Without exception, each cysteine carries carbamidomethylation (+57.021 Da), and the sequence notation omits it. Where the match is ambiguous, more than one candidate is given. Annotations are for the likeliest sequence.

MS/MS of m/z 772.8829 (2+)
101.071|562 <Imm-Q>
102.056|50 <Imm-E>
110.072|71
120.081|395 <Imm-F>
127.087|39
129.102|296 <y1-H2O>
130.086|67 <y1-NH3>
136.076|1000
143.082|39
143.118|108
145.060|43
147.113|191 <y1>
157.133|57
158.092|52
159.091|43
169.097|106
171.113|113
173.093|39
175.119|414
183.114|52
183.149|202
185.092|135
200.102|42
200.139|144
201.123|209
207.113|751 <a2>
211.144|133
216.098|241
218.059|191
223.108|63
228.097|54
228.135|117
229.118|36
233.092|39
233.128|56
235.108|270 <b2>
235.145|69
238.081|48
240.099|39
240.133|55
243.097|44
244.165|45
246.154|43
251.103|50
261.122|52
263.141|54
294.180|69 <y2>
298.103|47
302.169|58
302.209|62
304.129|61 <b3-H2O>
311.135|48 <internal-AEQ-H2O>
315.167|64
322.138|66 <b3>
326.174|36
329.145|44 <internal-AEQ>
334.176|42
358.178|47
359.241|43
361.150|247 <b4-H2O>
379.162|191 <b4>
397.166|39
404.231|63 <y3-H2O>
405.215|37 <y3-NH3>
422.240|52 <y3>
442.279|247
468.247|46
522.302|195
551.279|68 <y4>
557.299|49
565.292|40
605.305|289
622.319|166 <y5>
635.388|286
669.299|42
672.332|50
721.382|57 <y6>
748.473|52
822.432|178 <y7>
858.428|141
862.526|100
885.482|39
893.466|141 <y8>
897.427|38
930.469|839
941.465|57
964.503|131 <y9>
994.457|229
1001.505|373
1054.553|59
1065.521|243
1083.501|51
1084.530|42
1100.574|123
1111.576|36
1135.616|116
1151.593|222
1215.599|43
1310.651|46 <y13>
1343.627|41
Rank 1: SFSGTTAATVAEQFK
Confidence: 0.99
PTMs: none
Calculated monoisotopic mass: 1543.7518 Da
Mass error: -0.4 ppm
Explained intensity: 32%
Bonds covered: 12 of 14
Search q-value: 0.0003
Protein's organism: Phaeodactylum tricornutum
Observed mass: 1543.751 Da

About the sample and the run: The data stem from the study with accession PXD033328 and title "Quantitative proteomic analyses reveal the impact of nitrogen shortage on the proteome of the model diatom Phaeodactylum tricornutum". Sampled organism(s): Phaeodactylum tricornutum. The enzyme used for digestion was trypsin. The instrument in this experiment was Q Exactive HF; ions were fragmented by HCD.